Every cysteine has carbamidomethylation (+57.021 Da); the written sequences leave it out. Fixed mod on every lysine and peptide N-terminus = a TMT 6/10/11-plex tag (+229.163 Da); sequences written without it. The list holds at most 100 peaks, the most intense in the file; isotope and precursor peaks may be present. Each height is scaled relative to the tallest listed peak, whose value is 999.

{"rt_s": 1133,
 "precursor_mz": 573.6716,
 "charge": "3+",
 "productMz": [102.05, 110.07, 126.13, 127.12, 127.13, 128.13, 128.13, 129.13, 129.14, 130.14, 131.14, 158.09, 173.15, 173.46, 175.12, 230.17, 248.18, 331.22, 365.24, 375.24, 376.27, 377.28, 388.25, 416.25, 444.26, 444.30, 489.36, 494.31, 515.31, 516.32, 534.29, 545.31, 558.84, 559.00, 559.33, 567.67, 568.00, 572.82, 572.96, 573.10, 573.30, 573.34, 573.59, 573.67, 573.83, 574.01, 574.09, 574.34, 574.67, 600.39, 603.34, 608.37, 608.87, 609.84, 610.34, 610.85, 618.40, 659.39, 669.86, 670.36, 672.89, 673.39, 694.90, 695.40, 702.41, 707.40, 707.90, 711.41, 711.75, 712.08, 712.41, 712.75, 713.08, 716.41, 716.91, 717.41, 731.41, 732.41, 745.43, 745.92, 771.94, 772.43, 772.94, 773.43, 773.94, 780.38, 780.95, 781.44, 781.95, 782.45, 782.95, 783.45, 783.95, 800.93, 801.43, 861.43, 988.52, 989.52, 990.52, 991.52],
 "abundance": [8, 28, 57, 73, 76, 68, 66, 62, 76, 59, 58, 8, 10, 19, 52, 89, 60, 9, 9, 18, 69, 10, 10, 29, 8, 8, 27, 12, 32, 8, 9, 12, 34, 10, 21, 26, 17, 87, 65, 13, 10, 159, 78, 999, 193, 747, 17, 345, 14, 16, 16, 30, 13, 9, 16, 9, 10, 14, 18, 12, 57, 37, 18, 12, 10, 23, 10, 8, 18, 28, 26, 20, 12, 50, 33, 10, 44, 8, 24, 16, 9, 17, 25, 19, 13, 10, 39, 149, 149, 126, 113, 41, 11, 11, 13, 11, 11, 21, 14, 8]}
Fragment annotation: E immonium (102.05) | reporter (126.13) | reporter (127.12) | reporter (127.13) | reporter (128.13) | reporter (128.13) | reporter (129.13) | reporter (129.14) | reporter (130.14) | reporter (131.14) | y1-NH3 (158.09) | y1 (175.12) | tag ion (230.17) | b1 (331.22) | y3 (375.24) | b5 2+ (494.31) | b6 2+ (558.84) | b6 2+ isotope (559.33) | parent-H2O 3+ (567.67) | parent-H2O 3+ isotope (568.00) | parent 3+ (573.67) | parent 3+ isotope (574.01) | parent 3+ 2nd isotope (574.34) | parent 3+ 3rd isotope (574.67) | y5 (603.34) | b7 2+ (608.37) | b7 2+ isotope (608.87) | y8 2+ (609.84) | y9 2+ (659.39) | b8 2+ (672.89) | b8 2+ isotope (673.39) | y10 2+ (694.90) | y10 2+ isotope (695.40) | b9-H2O 2+ (707.40) | b9-H2O 2+ isotope (707.90) | b9 2+ (716.41) | b9 2+ isotope (716.91) | b9 2+ 2nd isotope (717.41) | y7 (861.43)
Putative peptide: TAVKEEVESLR [high, 99%]
Molecular formula: C69[13C]8H133N17[15N]2O24
Monoisotopic mass: 1717.9980 Da
Precursor mass error: -2.9 ppm
Matched intensity: 62%
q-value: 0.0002
From protein: Uncharacterized protein (CTHT_0007400, G0RYP3)
Location: 1221-1231
Protein's organism: Chaetomium thermophilum
Residues the ladder does not order: none

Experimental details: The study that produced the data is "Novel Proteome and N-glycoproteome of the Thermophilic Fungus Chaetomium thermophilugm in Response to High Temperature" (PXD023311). Sample: Thermochaetoides thermophila. The protease used was trypsin. For these measurements the instrument was Q Exactive Plus and fragmentation was done by HCD.